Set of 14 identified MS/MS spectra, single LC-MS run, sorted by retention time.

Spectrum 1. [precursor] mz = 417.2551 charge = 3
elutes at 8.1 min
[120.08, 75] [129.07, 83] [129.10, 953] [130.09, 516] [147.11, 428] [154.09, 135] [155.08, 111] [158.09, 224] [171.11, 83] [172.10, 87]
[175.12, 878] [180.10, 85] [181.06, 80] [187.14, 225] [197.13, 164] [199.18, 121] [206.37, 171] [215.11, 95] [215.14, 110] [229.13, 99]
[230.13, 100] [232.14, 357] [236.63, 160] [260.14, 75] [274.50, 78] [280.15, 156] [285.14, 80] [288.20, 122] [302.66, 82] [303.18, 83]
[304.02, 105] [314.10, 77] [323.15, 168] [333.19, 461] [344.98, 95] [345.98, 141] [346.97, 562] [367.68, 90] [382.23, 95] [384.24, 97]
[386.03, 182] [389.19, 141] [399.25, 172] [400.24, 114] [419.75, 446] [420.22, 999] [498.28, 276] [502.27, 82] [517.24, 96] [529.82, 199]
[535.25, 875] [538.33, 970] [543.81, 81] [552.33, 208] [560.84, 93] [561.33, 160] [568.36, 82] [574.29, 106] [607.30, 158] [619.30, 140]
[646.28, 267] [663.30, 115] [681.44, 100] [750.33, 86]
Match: RLNNAIRPPAK - confident
Assigned peaks:
129.10	y1-H2O
130.09	y1-NH3
147.11	y1
333.19	b6-NH3++
384.24	b3
419.75	b7++
498.28	b4
543.81	b10-NH3++
552.33	b10++
568.36	y5
681.44	y6
Likely co-fragmented peptide: MKELSQDSTGR (3+), giving y1 175.12, y2 232.14, b2 260.14, b3 389.19, y4 420.22, b4 502.27, y5 535.25, y6 663.30, y7 750.33

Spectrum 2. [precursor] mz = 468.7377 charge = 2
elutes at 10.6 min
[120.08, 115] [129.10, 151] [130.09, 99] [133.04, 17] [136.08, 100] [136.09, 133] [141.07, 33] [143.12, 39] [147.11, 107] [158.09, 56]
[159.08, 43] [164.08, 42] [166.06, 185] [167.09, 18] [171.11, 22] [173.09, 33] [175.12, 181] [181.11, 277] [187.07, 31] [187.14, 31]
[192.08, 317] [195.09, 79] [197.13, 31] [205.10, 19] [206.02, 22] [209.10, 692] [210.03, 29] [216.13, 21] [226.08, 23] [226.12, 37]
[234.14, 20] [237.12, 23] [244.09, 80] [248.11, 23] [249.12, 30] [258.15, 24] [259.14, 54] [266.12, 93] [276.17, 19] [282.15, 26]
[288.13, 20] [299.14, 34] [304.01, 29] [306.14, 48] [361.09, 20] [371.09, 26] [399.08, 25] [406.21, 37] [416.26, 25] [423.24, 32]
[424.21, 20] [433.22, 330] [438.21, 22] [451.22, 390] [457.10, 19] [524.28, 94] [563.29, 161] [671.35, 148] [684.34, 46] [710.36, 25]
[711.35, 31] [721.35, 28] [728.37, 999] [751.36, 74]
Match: AHGFTFTR - confident
Assigned peaks:
120.08	Imm-F
158.09	y1-NH3
167.09	internal-HG-CO
175.12	y1
181.11	a2
195.09	internal-HG
205.10	internal-GF
209.10	b2
248.11	b3-H2O
249.12	internal-FT
259.14	y2-NH3
266.12	b3
276.17	y2
288.13	internal-GFT-H2O
306.14	internal-GFT
406.21	y3-NH3
423.24	y3
424.21	y7-H2O++
433.22	y7++
524.28	y4
671.35	y5
710.36	y6-H2O
711.35	y6-NH3
728.37	y6

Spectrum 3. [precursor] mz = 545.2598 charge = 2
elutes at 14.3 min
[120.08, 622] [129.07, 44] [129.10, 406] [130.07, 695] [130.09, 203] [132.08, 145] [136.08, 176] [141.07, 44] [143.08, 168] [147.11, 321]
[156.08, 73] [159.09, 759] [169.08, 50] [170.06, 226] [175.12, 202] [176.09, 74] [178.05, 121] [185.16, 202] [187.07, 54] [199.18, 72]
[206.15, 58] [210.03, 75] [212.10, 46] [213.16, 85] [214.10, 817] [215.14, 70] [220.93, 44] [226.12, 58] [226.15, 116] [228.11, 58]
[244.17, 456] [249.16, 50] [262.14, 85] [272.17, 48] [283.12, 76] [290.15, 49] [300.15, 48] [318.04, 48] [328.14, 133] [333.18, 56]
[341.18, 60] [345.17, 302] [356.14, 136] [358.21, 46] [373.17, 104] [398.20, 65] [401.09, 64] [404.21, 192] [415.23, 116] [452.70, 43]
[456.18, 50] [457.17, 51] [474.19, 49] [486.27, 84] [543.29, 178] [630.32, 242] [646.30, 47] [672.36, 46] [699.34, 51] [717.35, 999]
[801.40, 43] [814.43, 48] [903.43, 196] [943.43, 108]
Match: WWSSGAGNPK - confident
Assigned peaks:
129.07	internal-GA
129.10	y1-H2O
130.09	y1-NH3
147.11	y1
159.09	Imm-W
212.10	internal-NP
226.15	y2-H2O
244.17	y2
341.18	y3-NH3
345.17	a2
358.21	y3
373.17	b2
398.20	y4-NH3
415.23	y4
486.27	y5
543.29	y6
630.32	y7
699.34	y8-H2O
717.35	y8
903.43	y9

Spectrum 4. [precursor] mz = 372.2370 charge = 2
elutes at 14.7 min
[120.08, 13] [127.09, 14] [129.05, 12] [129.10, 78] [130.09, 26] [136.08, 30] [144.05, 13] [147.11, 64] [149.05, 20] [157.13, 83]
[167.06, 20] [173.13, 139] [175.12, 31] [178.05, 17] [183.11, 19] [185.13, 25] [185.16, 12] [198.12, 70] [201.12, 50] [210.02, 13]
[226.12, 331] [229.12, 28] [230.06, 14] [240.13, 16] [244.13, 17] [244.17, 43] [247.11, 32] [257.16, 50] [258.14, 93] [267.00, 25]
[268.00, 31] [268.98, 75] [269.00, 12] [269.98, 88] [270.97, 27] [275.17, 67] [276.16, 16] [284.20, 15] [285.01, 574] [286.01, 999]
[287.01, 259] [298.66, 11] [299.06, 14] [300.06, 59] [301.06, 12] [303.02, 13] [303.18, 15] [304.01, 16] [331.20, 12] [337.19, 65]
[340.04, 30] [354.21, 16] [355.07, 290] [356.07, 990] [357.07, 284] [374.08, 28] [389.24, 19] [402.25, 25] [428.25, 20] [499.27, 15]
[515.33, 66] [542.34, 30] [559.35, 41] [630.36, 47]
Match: ALAVLEK - probable
Assigned peaks:
129.10	y1-H2O
130.09	y1-NH3
147.11	y1
157.13	a2
185.13	b2
258.14	y2-H2O
276.16	y2
389.24	y3
559.35	y5

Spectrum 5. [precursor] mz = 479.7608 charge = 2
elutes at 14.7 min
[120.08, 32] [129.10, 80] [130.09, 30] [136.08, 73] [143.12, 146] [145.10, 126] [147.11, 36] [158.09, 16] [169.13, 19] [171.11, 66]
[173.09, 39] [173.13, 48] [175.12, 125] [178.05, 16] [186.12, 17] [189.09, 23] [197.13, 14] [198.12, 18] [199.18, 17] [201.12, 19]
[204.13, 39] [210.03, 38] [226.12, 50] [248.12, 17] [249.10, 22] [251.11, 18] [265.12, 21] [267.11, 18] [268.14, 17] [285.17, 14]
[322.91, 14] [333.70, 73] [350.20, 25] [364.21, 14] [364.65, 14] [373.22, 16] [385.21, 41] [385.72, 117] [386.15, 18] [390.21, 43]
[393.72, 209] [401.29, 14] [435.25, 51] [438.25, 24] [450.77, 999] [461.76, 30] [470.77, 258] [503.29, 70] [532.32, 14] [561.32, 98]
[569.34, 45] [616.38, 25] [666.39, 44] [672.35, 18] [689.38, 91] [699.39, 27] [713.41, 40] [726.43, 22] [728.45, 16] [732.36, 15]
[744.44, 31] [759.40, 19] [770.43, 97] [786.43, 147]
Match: TAPQC[+57.0215]LLR - confident
Assigned peaks:
145.10	a2
158.09	y1-NH3
173.09	b2
175.12	y1
385.21	y6-NH3++
386.15	internal-PQC[+57.0215]
393.72	y6++
401.29	y3
561.32	y4
672.35	y5-NH3
689.38	y5
786.43	y6

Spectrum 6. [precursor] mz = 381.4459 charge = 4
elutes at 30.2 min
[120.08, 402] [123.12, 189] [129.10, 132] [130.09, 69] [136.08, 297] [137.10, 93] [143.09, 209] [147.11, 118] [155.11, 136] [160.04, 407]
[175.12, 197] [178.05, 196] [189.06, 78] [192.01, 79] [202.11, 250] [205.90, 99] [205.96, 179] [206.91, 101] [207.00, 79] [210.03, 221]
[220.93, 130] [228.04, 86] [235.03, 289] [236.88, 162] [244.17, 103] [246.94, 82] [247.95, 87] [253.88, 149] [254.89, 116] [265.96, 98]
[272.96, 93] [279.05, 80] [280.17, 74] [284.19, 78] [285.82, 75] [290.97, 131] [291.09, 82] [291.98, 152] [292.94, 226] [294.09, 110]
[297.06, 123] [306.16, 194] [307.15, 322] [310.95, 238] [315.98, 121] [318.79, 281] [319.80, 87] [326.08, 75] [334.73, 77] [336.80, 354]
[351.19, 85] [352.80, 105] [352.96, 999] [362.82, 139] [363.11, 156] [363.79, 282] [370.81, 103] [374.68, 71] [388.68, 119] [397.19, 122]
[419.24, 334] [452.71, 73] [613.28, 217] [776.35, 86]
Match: RGHFDYQSLLMR - confident
Assigned peaks:
120.08	Imm-F
136.08	Imm-Y
175.12	y1
306.16	y2
307.15	b5++
351.19	b3
388.68	b6++
419.24	y3
452.71	b7++
613.28	b5
776.35	b6

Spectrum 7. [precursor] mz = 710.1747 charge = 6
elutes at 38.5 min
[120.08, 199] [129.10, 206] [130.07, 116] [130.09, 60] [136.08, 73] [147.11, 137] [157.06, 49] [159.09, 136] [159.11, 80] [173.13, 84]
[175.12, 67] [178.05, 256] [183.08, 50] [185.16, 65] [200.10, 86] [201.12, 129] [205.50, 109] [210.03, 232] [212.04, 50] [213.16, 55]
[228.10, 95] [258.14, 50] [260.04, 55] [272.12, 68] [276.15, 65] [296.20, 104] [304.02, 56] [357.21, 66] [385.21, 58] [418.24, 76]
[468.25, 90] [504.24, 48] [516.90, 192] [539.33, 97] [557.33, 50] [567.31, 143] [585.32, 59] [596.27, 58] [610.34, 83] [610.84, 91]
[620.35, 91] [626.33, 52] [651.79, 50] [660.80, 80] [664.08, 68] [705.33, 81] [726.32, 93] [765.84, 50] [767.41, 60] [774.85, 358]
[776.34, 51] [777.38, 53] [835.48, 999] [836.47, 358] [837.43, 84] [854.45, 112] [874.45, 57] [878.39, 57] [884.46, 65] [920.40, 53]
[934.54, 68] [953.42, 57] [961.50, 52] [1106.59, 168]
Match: VNVHGIFSVSSASLVEVHKSEENEEPMETDQNAKEEEK - probable
Assigned peaks:
120.08	Imm-F
129.10	y1-H2O
130.09	y1-NH3
147.11	y1
258.14	y2-H2O
276.15	y2
516.90	y13+++
596.27	y10++
620.35	b6
651.79	y11-H2O++
660.80	y11++
726.32	y12++
765.84	y13-H2O++
767.41	b7
774.85	y13++
837.43	b8-NH3
854.45	b8
920.40	y23+++
953.42	y24+++

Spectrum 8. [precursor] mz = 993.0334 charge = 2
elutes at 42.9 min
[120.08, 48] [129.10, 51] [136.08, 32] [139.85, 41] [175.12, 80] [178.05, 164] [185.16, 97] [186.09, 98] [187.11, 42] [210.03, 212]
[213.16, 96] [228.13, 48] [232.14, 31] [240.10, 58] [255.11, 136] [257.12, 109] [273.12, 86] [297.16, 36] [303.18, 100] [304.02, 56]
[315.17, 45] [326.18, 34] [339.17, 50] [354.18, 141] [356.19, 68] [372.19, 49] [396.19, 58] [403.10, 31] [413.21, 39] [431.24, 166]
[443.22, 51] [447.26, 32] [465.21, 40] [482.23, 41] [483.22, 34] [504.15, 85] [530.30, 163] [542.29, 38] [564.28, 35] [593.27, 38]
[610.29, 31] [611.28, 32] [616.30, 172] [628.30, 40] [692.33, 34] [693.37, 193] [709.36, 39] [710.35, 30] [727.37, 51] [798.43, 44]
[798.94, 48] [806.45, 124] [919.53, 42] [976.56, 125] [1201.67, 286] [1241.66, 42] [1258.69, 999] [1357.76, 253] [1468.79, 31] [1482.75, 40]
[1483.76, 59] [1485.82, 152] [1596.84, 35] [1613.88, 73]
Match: GQSVQQVGPQGLLYVQQR - confident
Assigned peaks:
136.08	Imm-Y
175.12	y1
186.09	b2
187.11	internal-SV
228.13	internal-VQ
255.11	b3-H2O
257.12	internal-QQ
273.12	b3
297.16	internal-QSV-H2O
303.18	y2
315.17	internal-QSV
354.18	b4-H2O
356.19	internal-VQQ
372.19	b4
413.21	internal-QQVG
431.24	y3
443.22	internal-QSVQ
482.23	b5-H2O
483.22	b5-NH3
530.30	y4
610.29	b6-H2O
611.28	b6-NH3
628.30	b6
693.37	y5
709.36	b7-H2O
710.35	b7-NH3
727.37	b7
806.45	y6
919.53	y7
976.56	y8
1201.67	y10
1241.66	y11-NH3
1258.69	y11
1357.76	y12
1468.79	y13-NH3
1485.82	y13
1596.84	y14-NH3
1613.88	y14

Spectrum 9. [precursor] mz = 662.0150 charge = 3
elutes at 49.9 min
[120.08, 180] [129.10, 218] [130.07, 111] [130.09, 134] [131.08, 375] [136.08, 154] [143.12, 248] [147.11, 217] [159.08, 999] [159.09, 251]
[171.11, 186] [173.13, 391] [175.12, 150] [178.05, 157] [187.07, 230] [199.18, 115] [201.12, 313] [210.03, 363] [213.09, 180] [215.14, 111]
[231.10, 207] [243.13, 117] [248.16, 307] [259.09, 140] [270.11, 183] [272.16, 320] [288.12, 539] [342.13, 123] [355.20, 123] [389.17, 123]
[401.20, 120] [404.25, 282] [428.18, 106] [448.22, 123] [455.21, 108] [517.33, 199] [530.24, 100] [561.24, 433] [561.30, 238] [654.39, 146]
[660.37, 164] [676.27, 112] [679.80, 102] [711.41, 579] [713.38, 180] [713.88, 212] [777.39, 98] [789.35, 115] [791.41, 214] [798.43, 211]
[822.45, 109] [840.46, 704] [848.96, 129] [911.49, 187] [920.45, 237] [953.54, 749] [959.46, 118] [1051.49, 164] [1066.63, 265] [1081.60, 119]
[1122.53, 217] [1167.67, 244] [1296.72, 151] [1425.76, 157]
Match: TGETGIEETILEGHLGVTK - confident
Assigned peaks:
129.10	y1-H2O
130.09	y1-NH3
131.08	a2
143.12	internal-GI-CO
147.11	y1
159.08	b2
171.11	internal-GI
173.13	internal-VT-CO
187.07	internal-GE
201.12	internal-VT
213.09	internal-ET-H2O
215.14	internal-TI
231.10	internal-ET
243.13	internal-IE
248.16	y2
259.09	internal-EE
270.11	b3-H2O
272.16	internal-TGI
288.12	b3
389.17	b4
401.20	internal-ETGI
404.25	y4
428.18	b5-H2O
517.33	y5
654.39	y6
711.41	y7
713.38	y13++
713.88	y13++ isotope
798.43	y15++
822.45	y8-H2O
840.46	y8
848.96	y16++
953.54	y9
1066.63	y10
1167.67	y11
1296.72	y12
1425.76	y13

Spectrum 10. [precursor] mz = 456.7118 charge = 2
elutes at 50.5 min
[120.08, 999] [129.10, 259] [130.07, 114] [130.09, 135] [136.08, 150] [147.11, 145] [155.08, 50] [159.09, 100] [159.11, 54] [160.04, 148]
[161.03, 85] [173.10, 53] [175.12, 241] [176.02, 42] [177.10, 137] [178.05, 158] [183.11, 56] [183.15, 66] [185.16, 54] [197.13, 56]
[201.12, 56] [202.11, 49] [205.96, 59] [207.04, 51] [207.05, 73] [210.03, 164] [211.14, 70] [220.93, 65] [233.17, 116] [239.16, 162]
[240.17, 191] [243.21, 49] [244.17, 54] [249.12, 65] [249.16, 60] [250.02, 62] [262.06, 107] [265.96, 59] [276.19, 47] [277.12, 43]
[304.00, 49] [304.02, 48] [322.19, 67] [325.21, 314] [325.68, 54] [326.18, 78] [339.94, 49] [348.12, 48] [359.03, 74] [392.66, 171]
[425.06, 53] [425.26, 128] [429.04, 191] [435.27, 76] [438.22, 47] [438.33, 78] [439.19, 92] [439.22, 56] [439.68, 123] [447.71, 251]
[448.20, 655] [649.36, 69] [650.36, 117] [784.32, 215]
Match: KDM[+15.9949]M[+15.9949]DIK - probable
Assigned peaks:
129.10	y1-H2O
130.09	y1-NH3
147.11	y1
392.66	y6++
447.71	p-H2O++
448.20	p-NH3++
784.32	y6

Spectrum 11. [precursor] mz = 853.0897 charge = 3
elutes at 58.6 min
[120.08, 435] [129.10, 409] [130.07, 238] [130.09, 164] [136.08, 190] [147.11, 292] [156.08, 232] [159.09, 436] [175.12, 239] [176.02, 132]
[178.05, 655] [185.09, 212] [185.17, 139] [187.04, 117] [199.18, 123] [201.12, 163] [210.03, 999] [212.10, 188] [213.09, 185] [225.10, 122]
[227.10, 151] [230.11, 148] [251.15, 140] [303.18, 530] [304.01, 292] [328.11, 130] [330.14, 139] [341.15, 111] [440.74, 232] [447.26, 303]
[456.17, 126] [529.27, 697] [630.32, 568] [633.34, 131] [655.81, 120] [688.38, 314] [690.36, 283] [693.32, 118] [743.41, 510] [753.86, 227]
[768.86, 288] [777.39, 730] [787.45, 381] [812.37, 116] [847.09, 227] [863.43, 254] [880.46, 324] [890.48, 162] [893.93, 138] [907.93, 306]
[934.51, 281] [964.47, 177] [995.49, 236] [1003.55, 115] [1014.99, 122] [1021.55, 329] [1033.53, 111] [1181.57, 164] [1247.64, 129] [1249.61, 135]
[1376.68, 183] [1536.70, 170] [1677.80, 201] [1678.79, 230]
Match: FRDVAVVFSPEEWDHLTPEQR - confident
Assigned peaks:
120.08	Imm-F
159.09	Imm-W
175.12	y1
185.09	internal-SP
227.10	internal-PE
251.15	internal-HL
303.18	y2
440.74	y7++
529.27	y4
630.32	y5
655.81	y10++
688.38	b6
743.41	y6
768.86	y12++
787.45	b7
812.37	y13++
847.09	p-H2O+++
880.46	y7
907.93	b15++
934.51	b8
964.47	b16++
995.49	y8
1014.99	b17++
1021.55	b9
1181.57	y9
1247.64	b11
1376.68	b12
1536.70	y12
1677.80	b14
1678.79	b14 isotope

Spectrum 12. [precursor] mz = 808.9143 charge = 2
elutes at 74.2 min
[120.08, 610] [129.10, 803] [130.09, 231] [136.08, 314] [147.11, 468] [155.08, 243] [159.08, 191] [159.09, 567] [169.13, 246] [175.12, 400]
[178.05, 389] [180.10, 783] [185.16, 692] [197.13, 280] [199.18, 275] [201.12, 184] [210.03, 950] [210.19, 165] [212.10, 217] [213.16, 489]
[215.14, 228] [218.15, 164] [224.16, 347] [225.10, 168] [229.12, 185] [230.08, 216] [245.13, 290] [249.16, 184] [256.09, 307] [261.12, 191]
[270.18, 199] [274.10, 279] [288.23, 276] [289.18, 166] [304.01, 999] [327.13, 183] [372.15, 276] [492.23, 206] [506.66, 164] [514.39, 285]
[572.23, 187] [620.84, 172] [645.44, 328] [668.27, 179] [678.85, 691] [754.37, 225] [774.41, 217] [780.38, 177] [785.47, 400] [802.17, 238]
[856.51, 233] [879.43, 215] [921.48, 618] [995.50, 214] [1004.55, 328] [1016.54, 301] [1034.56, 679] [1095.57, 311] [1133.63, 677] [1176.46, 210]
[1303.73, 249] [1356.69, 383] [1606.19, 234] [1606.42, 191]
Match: LM[+15.9949]PGWC[+57.0215]APISDLLK - probable
Assigned peaks:
129.10	y1-H2O
130.09	y1-NH3
147.11	y1
159.09	Imm-W
197.13	b2-CH4SO
261.12	b2
678.85	y12++
785.47	y7
856.51	y8
1016.54	y9
1356.69	y12

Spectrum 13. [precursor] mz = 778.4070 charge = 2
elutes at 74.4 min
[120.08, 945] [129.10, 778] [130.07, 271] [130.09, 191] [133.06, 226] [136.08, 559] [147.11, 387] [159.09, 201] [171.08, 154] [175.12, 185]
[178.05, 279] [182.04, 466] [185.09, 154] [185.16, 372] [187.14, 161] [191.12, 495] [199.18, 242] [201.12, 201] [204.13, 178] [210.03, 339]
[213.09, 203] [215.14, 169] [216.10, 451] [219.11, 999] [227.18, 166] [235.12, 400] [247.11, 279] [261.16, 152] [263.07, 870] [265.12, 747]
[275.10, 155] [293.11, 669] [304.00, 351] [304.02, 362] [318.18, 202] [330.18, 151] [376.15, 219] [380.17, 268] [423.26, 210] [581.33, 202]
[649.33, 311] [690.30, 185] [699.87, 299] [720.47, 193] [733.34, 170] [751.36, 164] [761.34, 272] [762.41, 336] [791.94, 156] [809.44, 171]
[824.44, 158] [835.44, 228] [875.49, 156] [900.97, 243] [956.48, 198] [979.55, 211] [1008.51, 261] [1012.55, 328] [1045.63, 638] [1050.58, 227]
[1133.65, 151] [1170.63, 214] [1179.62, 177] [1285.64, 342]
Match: EYMSPDIALLYLK - probable
Assigned peaks:
129.10	y1-H2O
130.09	y1-NH3
136.08	Imm-Y
147.11	y1
265.12	a2
275.10	b2-H2O
293.11	b2
423.26	y3
720.47	y6
1045.63	y9

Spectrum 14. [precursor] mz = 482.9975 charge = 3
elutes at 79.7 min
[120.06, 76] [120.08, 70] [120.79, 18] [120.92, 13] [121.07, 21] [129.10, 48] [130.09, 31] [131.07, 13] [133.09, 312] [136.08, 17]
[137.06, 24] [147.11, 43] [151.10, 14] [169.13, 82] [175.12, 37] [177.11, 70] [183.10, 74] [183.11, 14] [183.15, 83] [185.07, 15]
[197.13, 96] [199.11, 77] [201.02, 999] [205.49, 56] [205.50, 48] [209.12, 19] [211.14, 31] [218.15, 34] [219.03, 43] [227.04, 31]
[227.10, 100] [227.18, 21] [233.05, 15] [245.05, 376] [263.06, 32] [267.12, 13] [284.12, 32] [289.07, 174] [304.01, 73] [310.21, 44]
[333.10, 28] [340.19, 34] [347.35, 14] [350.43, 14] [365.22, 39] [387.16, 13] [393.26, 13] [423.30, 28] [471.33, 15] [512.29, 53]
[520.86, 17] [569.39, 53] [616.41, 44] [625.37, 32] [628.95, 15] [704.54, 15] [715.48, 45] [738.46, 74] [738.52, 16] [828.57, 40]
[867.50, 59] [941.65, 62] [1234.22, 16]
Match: VPIPVLLVSLLKR - probable
Assigned peaks:
169.13	a2
175.12	y1
197.13	b2
310.21	b3
471.33	y8++
520.86	y9++
569.39	y10++
616.41	y5
715.48	y6
828.57	y7
941.65	y8

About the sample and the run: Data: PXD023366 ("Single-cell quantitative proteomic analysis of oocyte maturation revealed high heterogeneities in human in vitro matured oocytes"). Sample organism: Homo sapiens. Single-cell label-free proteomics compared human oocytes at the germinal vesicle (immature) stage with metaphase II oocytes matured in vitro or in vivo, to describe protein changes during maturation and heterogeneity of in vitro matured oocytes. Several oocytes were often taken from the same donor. Single oocytes lysed in RapiGest, reduced with DTT, alkylated with iodoacetamide, digested with trypsin, desalted on StageTips; label-free LC-MS/MS on a Q Exactive HF. Experimental condition: material: oocyte (single cell); time: metaphase II; treatment: in vitro maturation. Enzyme: trypsin. The spectra come from Q Exactive HF, and fragmentation was by HCD.